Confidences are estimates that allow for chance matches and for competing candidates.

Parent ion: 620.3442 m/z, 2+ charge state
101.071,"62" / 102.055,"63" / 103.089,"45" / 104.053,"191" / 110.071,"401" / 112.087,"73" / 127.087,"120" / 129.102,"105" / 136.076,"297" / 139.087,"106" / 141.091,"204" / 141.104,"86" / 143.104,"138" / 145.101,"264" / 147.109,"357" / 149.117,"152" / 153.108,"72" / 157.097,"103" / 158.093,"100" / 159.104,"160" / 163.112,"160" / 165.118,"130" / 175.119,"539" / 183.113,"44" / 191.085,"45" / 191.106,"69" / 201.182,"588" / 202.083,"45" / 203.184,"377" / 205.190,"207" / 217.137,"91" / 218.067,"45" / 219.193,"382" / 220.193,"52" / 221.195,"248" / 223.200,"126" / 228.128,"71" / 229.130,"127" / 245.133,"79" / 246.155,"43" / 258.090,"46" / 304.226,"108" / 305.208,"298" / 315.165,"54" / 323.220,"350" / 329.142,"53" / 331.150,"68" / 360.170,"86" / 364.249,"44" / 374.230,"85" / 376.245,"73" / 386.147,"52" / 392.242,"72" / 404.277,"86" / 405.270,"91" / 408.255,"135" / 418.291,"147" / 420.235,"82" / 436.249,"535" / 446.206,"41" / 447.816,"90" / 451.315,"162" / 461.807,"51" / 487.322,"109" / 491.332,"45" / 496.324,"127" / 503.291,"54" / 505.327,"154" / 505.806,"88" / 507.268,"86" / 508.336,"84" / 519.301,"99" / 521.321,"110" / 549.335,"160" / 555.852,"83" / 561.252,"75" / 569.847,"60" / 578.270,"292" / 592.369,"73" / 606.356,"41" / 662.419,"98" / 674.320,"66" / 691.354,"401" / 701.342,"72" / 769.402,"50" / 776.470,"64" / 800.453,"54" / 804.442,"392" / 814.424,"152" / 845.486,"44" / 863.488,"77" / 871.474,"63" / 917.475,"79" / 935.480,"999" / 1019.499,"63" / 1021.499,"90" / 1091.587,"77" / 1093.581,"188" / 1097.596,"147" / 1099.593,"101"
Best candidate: [+304.2054]-MILGGSMAR (very high, 99%)
Elemental formula: C45[13C]7H94N15[15N]O14S2
Mass error: -3.5 ppm
Cleavages seen: 7 of 8
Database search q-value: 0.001
Precursor neutral mass: 1238.674 Da
Residues the ladder does not order: none
Interpreted peaks:
104.053 → M immonium
112.087 → R-NH3 immonium
158.093 → y1-NH3
175.119 → y1
202.083 → int. GGS
229.130 → y2-NH3
246.155 → y2
315.165 → int. LGGS
360.170 → y3-NH3
408.255 → a1
436.249 → b1
549.335 → b2
561.252 → y6-NH3
578.270 → y6
662.419 → b3
674.320 → y7-NH3
691.354 → y7
776.470 → b5
804.442 → y8
845.486 → b6-H2O
863.488 → b6

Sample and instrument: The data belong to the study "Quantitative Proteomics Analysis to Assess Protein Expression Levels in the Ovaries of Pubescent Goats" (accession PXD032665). The sample was sourced from Capra hircus. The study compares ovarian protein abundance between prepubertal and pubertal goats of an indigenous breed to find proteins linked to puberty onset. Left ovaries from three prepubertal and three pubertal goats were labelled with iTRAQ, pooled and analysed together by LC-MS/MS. Recorded for this sample: strain: Anhui white goat; material: ovary; itraq mix: prepubertal and pubertal ovaries. The proteins were cleaved with trypsin. Analysis was carried out on Q Exactive HF.